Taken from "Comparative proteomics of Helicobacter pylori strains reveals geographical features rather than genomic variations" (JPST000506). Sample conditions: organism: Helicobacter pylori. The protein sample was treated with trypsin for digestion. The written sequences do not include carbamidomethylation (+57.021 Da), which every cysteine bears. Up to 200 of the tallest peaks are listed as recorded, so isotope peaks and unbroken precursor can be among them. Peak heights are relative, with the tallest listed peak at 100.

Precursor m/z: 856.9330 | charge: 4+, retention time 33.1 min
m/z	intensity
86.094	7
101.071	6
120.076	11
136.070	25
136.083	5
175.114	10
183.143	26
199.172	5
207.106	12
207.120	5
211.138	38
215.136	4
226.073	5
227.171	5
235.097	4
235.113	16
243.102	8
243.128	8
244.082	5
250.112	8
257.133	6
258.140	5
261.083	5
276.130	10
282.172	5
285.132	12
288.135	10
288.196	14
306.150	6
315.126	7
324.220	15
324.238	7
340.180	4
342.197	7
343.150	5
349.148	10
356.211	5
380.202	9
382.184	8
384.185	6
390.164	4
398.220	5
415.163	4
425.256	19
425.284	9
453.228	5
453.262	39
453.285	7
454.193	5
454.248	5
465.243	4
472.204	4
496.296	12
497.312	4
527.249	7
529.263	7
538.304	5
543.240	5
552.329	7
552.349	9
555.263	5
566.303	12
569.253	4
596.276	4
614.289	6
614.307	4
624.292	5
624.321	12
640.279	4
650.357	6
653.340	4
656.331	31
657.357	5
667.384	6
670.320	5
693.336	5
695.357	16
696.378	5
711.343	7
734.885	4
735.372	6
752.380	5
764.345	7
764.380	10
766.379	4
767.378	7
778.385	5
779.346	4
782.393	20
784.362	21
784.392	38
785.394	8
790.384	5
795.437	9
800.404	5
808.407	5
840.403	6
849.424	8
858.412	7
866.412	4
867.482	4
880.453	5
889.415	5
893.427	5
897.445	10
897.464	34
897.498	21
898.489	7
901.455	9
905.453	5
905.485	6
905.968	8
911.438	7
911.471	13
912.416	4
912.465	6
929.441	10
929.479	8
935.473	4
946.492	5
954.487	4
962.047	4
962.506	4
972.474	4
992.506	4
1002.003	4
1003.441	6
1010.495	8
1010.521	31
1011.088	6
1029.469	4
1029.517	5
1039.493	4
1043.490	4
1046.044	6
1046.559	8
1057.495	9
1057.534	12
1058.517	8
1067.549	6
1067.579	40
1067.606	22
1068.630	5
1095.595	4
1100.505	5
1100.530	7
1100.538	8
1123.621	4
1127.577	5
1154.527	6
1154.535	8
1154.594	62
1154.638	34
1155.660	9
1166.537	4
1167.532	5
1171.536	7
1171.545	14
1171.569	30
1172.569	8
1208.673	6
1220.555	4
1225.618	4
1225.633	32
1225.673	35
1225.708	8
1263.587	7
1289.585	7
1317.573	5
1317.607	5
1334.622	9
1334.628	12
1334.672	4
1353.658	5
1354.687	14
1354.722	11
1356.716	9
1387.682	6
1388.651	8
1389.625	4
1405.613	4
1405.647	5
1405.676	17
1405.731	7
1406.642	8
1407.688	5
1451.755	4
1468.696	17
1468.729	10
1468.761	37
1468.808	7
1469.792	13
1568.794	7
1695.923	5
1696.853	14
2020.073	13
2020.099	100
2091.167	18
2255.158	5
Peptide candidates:
  APHFLESFQNYAPLLEVNEASGLLQCAHLR, probability 0.99
Monoisotopic mass: 3423.7034 Da
Precursor mass error: -0.1 ppm
Intensity explained: 41%
Cleavages seen: 26 of 29
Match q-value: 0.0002
Observed mass: 3423.703 Da
Stretches of unproven order: A1-H3, P13-L14
Fragment matches: 86.094: L/I immonium, 101.071: Q immonium, 175.114: y1, 227.171: LL internal, 258.140: SGL internal, 276.130: FQ internal, 285.132: HF internal, 288.135: b3-H2O, 288.196: y2, 306.150: b3, 315.126: NEA internal, 342.197: LEV internal, 349.148: NYA internal, 382.184: PHF internal, 384.185: y6-NH3^2, 398.220: HFL internal, 425.256: y3, 453.228: b4, 465.243: b8^2, 472.204: EVNE internal, 496.296: y4, 529.263: b9^2, 566.303: b5, 624.321: PHFLE internal, 656.331: y5, 695.357: b6, 711.343: PHFLES internal, 734.885: y13^2, 764.380: b7-H2O, 767.378: y6-NH3, 782.393: b7, 784.392: y6, 785.394: y6+i, 808.407: b14^2, 840.403: y15-NH3^2, 880.453: y7-NH3, 897.464: y7, 901.455: a8, 905.453: y16^2, 905.968: y16^2+i, 911.438: b8-H2O, 929.441: b8, 929.479: b16^2, 1002.003: y18-NH3^2, 1010.521: y8, 1029.517: a9, 1039.493: b9-H2O, 1046.044: y19^2, 1046.559: y19^2+i, 1057.495: b9, 1067.579: y9, 1100.538: b19^2, 1127.577: y20^2, 1154.535: b10-NH3, 1154.594: y10, 1171.545: b10, 1225.633: y11, 1317.573: b11-NH3, 1334.622: b11, 1354.687: y12, 1356.716: y24-H2O^2, 1387.682: b12-H2O, 1388.651: b12-NH3, 1405.676: b12, 1451.755: y13-NH3, 1468.729: y13, 1696.853: y15, 2020.073: y18, 2091.167: y19